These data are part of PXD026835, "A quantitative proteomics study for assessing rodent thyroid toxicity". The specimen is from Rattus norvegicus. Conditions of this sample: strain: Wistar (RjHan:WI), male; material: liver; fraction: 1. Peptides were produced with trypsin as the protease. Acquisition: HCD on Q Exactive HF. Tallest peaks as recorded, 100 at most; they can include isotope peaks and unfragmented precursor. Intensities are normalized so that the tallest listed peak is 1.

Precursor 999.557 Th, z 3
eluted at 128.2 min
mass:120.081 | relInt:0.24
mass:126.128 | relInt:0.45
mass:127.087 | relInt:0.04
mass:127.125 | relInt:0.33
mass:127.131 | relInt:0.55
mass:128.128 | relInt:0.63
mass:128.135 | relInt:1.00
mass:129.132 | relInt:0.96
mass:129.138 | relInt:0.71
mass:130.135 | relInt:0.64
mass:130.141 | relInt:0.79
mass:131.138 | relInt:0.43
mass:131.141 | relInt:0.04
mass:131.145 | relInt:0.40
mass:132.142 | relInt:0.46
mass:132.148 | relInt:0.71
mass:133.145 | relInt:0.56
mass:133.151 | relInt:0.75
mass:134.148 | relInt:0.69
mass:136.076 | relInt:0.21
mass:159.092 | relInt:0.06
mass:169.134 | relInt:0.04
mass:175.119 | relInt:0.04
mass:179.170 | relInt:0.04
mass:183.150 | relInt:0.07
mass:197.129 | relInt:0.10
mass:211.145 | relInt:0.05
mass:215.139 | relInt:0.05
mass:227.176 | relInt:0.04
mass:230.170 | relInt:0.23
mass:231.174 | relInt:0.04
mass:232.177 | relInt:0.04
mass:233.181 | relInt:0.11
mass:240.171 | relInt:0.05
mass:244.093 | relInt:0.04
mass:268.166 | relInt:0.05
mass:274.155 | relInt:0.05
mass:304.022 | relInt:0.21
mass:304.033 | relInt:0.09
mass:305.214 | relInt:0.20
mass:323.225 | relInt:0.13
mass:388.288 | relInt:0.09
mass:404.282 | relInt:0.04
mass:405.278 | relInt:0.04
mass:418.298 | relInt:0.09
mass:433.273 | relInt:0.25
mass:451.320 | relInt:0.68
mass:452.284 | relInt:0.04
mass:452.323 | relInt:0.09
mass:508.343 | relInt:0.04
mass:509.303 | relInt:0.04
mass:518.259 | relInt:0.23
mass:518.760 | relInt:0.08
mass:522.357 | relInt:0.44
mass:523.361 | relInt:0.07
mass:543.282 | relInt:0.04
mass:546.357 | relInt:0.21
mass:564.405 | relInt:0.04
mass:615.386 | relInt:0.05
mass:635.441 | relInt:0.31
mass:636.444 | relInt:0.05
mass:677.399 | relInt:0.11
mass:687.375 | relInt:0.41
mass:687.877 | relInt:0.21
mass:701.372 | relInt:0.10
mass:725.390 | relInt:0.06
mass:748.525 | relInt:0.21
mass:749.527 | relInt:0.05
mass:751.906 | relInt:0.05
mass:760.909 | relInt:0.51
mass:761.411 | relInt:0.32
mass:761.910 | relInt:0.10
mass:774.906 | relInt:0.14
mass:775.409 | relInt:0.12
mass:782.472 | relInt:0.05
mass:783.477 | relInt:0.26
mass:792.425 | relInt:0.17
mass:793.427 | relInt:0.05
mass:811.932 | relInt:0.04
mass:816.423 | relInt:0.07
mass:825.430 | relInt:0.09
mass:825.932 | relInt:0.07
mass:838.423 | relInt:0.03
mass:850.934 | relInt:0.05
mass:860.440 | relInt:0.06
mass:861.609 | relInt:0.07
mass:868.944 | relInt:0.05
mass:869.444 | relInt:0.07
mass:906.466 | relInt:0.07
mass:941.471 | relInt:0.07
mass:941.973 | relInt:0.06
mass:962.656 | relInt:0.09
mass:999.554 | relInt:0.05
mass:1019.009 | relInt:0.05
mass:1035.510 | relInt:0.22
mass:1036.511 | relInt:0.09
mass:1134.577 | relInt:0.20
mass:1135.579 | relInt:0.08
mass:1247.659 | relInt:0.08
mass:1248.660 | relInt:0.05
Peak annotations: 451.320 -> y1, 522.357 -> y2, 635.441 -> y3, 748.525 -> y4, 861.609 -> y5, 962.656 -> y6, 433.273 -> b1, 546.357 -> b2, 677.399 -> b3, 792.425 -> b4, 906.466 -> b5, 1035.510 -> b6, 1134.577 -> b7, 1247.659 -> b8, 508.343 -> y7-H2O²⁺, 405.278 -> a1, 999.554 -> parent³⁺, 120.081 -> imm(F), 136.076 -> imm(Y), 305.214 -> tag ion, 126.128 -> reporter, 127.125 -> reporter, 127.131 -> reporter, 128.128 -> reporter, 128.135 -> reporter, 129.132 -> reporter, 129.138 -> reporter, 130.135 -> reporter, 130.141 -> reporter, 131.138 -> reporter, 131.141 -> reporter, 131.145 -> reporter, 132.142 -> reporter, 132.148 -> reporter, 133.145 -> reporter, 133.151 -> reporter, 134.148 -> reporter, 452.323 -> y1 M+1, 523.361 -> y2 M+1, 636.444 -> y3 M+1, 749.527 -> y4 M+1, 793.427 -> b4 M+1, 1036.511 -> b6 M+1, 1135.579 -> b7 M+1, 1248.660 -> b8 M+1
Putative peptide: [+304.2071]-QLMDNEVLM[+15.9949]AFTSYATIILAK[+304.2071]
How sure: fairly confident
Also possible: -
Mods: a TMTpro tag on the N-terminus, oxidation on M9 and a TMTpro tag on K21 | Formula: C123[13C]14H224N26[15N]4O39S2 | Monoisotopic mass: 2995.6259 Da | Bond coverage: 14 of 20 | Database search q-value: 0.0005 | Precursor neutral mass: 2995.649 Da | Order not fixed by the main ion series: M9-A15